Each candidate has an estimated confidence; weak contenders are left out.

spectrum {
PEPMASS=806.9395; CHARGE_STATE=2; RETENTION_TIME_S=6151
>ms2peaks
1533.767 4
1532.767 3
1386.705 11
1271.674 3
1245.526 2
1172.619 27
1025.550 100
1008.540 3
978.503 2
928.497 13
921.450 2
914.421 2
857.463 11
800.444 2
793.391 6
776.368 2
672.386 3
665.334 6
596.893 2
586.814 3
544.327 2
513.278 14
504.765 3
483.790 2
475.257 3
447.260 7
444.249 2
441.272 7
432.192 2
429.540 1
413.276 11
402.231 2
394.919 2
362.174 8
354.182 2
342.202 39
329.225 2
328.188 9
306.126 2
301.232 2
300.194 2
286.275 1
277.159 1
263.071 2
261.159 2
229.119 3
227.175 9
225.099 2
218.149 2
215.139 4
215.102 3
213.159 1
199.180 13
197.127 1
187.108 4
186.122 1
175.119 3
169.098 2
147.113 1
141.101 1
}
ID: IIDVFPAGQQQQIR 0.90
PTMs: none | Formula: C72H117N21O21 | Monoisotopic mass: 1611.8733 Da | Mass error: -5.5 ppm | Matched intensity: 80% | Backbone bonds with an ion: 10 of 13
Matched peaks: y1 = 175.119, y4 = 544.327, y5 = 672.386, y6 = 800.444, y7 = 857.463, y8 = 928.497, y9 = 1025.550, y9²⁺ = 513.278, y10 = 1172.619, y10²⁺ = 586.814, y11 = 1271.674, y12 = 1386.705, b2 = 227.175, b3 = 342.202, b4 = 441.272, y9-NH3²⁺ = 504.765, a2 = 199.180, a4 = 413.276, internal PA-CO = 141.101, internal PA = 169.098, internal DV-CO = 187.108, internal DV = 215.102, internal ID = 229.119, internal IDV = 328.188, internal DVF = 362.174, internal IDVF = 475.257

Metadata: Sample details: organism: Bdellovibrio bacteriovorus; material: cells; extract: whole cell extract; method: Q Exactive, HCD, 120 min gradient. The proteins had been digested by trypsin. Precursor fragmentation: HCD.